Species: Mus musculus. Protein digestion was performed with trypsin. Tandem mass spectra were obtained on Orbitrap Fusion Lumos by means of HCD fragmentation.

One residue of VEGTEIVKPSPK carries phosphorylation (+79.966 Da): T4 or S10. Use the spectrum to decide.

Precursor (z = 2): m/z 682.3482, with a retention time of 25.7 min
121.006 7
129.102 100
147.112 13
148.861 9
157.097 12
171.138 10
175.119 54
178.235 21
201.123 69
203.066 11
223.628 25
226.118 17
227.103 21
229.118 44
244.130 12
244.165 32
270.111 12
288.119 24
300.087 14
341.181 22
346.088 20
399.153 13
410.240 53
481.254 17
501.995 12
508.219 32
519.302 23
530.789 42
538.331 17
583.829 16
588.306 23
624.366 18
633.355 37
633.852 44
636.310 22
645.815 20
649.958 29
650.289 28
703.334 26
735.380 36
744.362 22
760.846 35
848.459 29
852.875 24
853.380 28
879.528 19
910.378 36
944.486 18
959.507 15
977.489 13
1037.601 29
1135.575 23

site: S10 | peptide: VEGTEIVKPS[Phospho]PK. Supporting ion data: y4 at 508.219, y6 at 735.380 and y7 at 848.459. Fit: S10, not T4.

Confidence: confident
Ions assigned: y1-18 (129.10) | y1 (147.11) | a2 (201.12) | b2 (229.12) | y2 (244.17) | internal-EGT (288.12) | y4-98 (410.24) | y4 (508.22) | y10-98(2+) (519.30) | y5-98 (538.33) | y11-98(2+) (583.83) | precursor-98(2+) (633.36) | precursor-98(2+) isotope (633.85) | y5 (636.31) | y6 (735.38) | y7 (848.46) | y8-98 (879.53) | y10-98 (1037.60) | y10 (1135.58)